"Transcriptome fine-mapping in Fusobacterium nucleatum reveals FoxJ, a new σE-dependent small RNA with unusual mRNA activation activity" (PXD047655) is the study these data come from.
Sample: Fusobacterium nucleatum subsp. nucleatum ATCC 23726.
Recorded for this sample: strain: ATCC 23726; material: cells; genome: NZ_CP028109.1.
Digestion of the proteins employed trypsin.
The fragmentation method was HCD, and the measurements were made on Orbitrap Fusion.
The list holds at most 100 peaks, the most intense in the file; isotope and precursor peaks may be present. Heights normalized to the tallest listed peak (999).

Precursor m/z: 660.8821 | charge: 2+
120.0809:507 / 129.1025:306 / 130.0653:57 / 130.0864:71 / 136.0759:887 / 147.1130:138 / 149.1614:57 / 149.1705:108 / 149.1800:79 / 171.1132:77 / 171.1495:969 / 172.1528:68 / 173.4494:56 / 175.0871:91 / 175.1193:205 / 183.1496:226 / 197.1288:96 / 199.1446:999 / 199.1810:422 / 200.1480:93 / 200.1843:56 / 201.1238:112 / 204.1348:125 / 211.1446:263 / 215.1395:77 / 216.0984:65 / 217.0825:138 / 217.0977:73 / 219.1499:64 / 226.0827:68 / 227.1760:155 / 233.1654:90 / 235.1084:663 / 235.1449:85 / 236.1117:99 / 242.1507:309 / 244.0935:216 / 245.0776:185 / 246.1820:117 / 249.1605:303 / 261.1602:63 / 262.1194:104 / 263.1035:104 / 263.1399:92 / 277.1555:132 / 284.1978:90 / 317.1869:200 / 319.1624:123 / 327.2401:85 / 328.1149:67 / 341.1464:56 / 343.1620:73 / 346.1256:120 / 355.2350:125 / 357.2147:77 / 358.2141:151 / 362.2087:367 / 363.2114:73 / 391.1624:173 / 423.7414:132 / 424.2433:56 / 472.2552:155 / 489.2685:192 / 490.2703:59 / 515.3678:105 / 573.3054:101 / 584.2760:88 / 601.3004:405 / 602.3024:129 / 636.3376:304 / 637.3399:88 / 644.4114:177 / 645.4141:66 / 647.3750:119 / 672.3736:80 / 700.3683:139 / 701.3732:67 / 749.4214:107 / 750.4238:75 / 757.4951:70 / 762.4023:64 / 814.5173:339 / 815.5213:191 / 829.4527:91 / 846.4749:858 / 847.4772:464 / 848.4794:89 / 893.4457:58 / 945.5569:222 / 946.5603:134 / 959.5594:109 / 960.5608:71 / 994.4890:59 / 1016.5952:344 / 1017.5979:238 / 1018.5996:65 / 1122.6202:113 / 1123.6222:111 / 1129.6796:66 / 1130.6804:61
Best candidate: VVYLPLFNEVK 99%
Mass error: +0.5 ppm
Bond coverage: 8 of 10
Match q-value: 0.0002
Protein match: Uncharacterized protein (HMPREF0397_0347, D5RAW2)
Protein's organism: Fusobacterium nucleatum
Neutral mass: 1319.750 Da
Order not fixed by the main ion series: N8-E9
Annotation: 147.1130 [y1]; 246.1820 [y2]; 489.2685 [y4]; 636.3376 [y5]; 749.4214 [y6]; 846.4749 [y7]; 423.7414 [y7++]; 959.5594 [y8]; 1122.6202 [y9]; 199.1446 [b2]; 362.2087 [b3]; 129.1025 [y1-H2O]; 130.0864 [y1-NH3]; 357.2147 [y3-H2O]; 829.4527 [y7-NH3]; 171.1495 [a2]; 343.1620 [int. NEV]; 358.2141 [int. PLF]; 391.1624 [int. FNE]; 472.2552 [int. PLFN]; 601.3004 [int. PLFNE]; 700.3683 [int. PLFNEV]; 120.0809 [F immonium]; 136.0759 [Y immonium]; 172.1528 [a2 iso1]; 200.1480 [b2 iso1]; 363.2114 [b3 iso1]; 424.2433 [y7++ iso1]; 490.2703 [y4 iso1]; 602.3024 [int. PLFNE iso1]; 637.3399 [y5 iso1]; 701.3732 [int. PLFNEV iso1]; 750.4238 [y6 iso1]; 847.4772 [y7 iso1]; 848.4794 [y7 iso2]; 960.5608 [y8 iso1]; 1123.6222 [y9 iso1]